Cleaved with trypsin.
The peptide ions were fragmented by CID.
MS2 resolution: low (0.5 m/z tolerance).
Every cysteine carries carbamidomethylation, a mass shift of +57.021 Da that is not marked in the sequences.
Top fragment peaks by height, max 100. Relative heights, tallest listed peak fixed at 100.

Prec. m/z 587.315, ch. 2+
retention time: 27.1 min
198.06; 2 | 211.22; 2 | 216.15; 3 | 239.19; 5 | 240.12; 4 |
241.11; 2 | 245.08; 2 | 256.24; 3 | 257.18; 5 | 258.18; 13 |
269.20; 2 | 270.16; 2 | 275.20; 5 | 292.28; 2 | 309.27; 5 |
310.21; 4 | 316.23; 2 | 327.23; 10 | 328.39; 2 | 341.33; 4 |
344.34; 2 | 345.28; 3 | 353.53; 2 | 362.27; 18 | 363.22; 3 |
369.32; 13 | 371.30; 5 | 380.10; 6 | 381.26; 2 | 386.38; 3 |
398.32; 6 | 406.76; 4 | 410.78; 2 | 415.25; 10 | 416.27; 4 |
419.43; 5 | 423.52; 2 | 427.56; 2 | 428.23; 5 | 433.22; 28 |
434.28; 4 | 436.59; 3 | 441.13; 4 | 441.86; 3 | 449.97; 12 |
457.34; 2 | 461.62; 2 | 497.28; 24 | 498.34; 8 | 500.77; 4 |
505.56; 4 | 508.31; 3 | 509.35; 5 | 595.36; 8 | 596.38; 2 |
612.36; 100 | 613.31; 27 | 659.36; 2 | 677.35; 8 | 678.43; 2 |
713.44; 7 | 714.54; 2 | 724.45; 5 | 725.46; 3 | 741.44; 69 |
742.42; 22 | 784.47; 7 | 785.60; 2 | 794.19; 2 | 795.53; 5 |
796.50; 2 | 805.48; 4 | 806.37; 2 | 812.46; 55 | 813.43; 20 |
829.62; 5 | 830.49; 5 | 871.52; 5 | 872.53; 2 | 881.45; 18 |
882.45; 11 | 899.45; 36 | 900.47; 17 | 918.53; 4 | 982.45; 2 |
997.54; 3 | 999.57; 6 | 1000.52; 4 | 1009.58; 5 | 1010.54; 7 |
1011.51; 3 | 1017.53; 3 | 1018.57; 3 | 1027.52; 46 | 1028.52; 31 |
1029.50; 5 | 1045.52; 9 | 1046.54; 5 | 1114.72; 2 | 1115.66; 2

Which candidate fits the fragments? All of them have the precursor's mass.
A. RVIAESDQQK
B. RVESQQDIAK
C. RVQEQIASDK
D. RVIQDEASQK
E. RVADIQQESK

Option: D; peptide: RVIQDEASQK. Per candidate, the matched b and y ions number 12 for A, 5 for B, 5 for C, 19 for D and 9 for E.

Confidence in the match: 99%
Fragment ions: y2 275.20; y3 362.27; y4 433.22; y6 677.35; y7 805.48; y8 918.53; y9 1017.53; b2 256.24; b3 369.32; b4 497.28; b5 612.36; b6 741.44; b7 812.46; b8 899.45; b9 1027.52; y2-H2O 257.18; y2-NH3 258.18; y3-NH3 345.28; y4-H2O 415.25; y6-H2O 659.36; b2-NH3 239.19; b5-NH3 595.36; b6-NH3 724.45; b8-H2O 881.45; b9-H2O 1009.58; b9-NH3 1010.54; a3 341.33; a6 713.44; a7 784.47; a8 871.52; y3 M+1 363.22; y4 M+1 434.28; b4 M+1 498.34; b5-NH3 M+1 596.38; b5 M+1 613.31; y6 M+1 678.43; b6 M+1 742.42; y7 M+1 806.37; b7 M+1 813.43; b9-NH3 M+1 1011.51; b9 M+1 1028.52